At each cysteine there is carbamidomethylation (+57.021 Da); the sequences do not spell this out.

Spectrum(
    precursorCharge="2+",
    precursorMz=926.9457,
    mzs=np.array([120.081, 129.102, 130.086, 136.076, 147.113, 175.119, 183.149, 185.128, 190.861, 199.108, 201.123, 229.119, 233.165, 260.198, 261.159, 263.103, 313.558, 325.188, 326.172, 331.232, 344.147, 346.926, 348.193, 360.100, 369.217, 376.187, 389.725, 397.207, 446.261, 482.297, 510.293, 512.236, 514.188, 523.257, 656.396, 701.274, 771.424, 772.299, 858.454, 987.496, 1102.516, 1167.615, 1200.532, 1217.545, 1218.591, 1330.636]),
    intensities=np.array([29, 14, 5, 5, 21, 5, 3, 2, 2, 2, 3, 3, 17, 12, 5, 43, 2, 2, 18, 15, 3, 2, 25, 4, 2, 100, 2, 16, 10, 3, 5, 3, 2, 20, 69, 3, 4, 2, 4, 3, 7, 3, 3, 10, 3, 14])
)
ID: [Formyl]-YALFLDDESDPLDALK
ID confidence: 90%
Could also be: none close
Elemental formula: C84H125N17O30
Precursor error: -0.5 ppm
Explained intensity: 92%
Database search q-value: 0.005
Observed mass: 1851.877 Da
Residues the ladder does not order: Y1-A2, P11-L12
Labelled peaks: 120.081 [imm. F], 129.102 [y(1)-H2O], 130.086 [y(1)-NH3], 136.076 [imm. Y], 147.113 [y(1)], 185.128 [internal AL], 201.123 [internal LD-CO], 229.119 [internal LD], 233.165 [internal LF-CO], 260.198 [y(2)], 261.159 [internal LF], 263.103 [b(2)], 326.172 [internal DPL], 331.232 [y(3)], 344.147 [internal LDD], 348.193 [a(3)], 360.100 [internal DDE], 376.187 [b(3)], 397.207 [internal PLDA], 446.261 [y(4)], 510.293 [internal PLDAL], 523.257 [b(4)], 656.396 [y(6)], 771.424 [y(7)], 858.454 [y(8)], 987.496 [y(9)], 1102.516 [y(10)], 1200.532 [y(11)-NH3], 1217.545 [y(11)], 1330.636 [y(12)]

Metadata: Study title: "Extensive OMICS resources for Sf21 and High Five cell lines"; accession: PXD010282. Organisms in this study: Spodoptera frugiperda and Trichoplusia ni. Sample conditions: strain: Sf21; material: cells; extract: tryptic peptides, high pH reversed-phase prefractionated; method: MaxQuant Andromeda peak list, HCD FTMS. The peptides come from proteins digested with trypsin. The software merged each recognised isotope cluster into one peak at charge 1.